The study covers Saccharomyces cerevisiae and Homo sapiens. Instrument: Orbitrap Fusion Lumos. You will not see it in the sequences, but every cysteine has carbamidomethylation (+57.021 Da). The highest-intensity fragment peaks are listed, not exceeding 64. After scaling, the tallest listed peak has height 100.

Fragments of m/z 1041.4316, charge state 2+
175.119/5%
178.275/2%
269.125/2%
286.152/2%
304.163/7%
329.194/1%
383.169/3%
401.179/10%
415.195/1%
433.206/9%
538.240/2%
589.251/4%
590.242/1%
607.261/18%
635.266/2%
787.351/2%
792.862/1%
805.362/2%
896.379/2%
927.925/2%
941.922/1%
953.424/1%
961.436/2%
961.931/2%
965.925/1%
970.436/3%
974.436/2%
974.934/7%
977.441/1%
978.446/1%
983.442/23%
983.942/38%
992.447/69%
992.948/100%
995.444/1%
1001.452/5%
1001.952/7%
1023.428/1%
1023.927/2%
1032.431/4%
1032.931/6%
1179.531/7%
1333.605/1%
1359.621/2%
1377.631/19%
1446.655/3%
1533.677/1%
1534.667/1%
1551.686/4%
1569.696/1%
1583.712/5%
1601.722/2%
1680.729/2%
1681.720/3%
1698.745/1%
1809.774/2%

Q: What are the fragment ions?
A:
y(1) 175.119
y(2) 304.163
y(3) 433.206
y(5) 635.266
y(7) 896.379
y(8) 995.444
y(10) 1179.531
y(12) 1377.631
b(2) 286.152
b(3) 401.179
b(4) 538.240
y(3)-H2O 415.195
y(8)-H2O 977.441
y(12)-H2O 1359.621
y(13)-H3PO4 1446.655
y(14)-H3PO4 1583.712
y(15)-H3PO4 1698.745
y(16)-H3PO4^2+ 927.925
b(2)-NH3 269.125
b(3)-H2O 383.169
b(5)-H3PO4 607.261
b(7)-H3PO4 805.362
b(14)-H3PO4 1551.686
b(15)-H3PO4 1680.729
b(16)-H3PO4 1809.774
precursor-H3PO4^2+ 992.447
precursor-H2O^2+ 1032.431
precursor-NH3^2+ 1032.931
precursor-H3PO4^2+ iso1 992.948
b(15)-H3PO4 iso1 1681.720

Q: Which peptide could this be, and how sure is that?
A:
#1 ERDHS[Phospho]PTPSVFNSDEER [99%]

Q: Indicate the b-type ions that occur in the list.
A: b2, b3 and b4.

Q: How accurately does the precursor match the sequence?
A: The error is 0.0 ppm, given a calculated m/z of 1041.4316.

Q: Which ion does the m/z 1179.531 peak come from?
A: The signal at m/z 1179.531 is annotated y(10): the last 10 residues (PSVFNSDEER), charge 1+.

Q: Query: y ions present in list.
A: y1, y2, y3, y5, y7, y8, y10 and y12.